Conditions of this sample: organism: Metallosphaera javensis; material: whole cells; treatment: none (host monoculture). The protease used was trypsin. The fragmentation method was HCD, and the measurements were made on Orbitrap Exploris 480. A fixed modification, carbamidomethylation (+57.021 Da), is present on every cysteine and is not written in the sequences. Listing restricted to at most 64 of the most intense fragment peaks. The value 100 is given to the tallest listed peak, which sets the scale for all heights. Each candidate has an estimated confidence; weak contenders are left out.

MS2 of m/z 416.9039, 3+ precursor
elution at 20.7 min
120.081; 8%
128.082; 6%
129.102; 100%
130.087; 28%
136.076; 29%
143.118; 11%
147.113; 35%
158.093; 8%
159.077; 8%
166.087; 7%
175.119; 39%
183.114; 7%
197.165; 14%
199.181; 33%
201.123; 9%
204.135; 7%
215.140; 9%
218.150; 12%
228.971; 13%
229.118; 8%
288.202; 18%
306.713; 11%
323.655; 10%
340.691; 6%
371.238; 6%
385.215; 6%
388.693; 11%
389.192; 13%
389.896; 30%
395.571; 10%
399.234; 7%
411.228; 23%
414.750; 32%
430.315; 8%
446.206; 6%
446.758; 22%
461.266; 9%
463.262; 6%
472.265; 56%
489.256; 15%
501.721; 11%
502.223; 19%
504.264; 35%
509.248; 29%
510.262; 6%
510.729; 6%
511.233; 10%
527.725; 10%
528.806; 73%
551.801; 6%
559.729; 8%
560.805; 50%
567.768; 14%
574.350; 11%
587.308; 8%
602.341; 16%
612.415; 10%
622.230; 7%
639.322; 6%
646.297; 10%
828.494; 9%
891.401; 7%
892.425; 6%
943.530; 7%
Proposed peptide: KLDSEM(ox)VK(me)IR
Estimated confidence: likely, 75%
Runners-up: KLDSE(me)M(ox)VKIR (long shot, 10%); something unlisted (long shot, 15%)
Labelled peaks (top candidate):
y1-NH3	158.093
y1	175.119
y2	288.202
p-CH4SO^3	395.571
p-NH3^3	411.228
y3	430.315
y8-CH4SO^2	472.265
y8^2	504.264
y9-CH4SO^2	528.806
y9-H2O^2	551.801
y9^2	560.805
y7-CH4SO	828.494